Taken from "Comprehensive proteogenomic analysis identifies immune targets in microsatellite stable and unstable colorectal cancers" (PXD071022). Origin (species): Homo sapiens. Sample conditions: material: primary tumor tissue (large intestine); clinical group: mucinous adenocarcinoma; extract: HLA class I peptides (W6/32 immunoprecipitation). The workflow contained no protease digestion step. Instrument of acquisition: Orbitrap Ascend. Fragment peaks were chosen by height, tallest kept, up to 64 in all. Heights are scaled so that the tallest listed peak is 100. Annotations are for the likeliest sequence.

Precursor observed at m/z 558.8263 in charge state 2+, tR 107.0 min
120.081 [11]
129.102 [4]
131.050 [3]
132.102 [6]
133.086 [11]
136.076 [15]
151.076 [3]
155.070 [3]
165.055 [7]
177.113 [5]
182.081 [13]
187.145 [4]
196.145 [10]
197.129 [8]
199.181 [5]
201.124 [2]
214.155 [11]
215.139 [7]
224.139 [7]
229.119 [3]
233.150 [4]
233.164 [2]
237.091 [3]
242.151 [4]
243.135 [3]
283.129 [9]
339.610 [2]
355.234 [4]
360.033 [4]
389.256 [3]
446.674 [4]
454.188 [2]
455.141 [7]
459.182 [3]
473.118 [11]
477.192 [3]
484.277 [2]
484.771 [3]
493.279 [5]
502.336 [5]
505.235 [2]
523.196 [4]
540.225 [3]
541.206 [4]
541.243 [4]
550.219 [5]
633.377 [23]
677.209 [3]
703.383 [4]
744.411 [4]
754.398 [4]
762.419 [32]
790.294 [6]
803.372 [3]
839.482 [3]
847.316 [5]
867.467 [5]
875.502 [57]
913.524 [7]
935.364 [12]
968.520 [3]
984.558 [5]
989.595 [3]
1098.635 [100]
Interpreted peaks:
| m/z | ion |
|---|---|
| 132.10 | y1 +L |
| 233.15 | y2 +T |
| 502.34 | y4 +RL |
| 633.38 | y5 +M |
| 762.42 | y6 +E |
| 875.50 | y7 +L |
| 242.15 | b2 +QL |
| 355.23 | b3 +L |
| 484.28 | b4 +E |
| 493.28 | b8^2+ |
| 215.14 | y2-18 |
| 744.41 | y6-18 |
| 224.14 | b2-18 |
| 754.40 | b6-17 |
| 968.52 | b8-17 |
| 484.77 | b8-17^2+ |
| 214.16 | a2 |
Proposed sequence: QLLEMRLTL
Estimated confidence: almost certain, 99%
Modifications: none; Calculated monoisotopic mass: 1115.6373 Da; Share of listed intensity explained: 34%; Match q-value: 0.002; Organism: Homo sapiens; Precursor neutral mass: 1115.638 Da; Order taken from the database: Q1-L2, R6-L7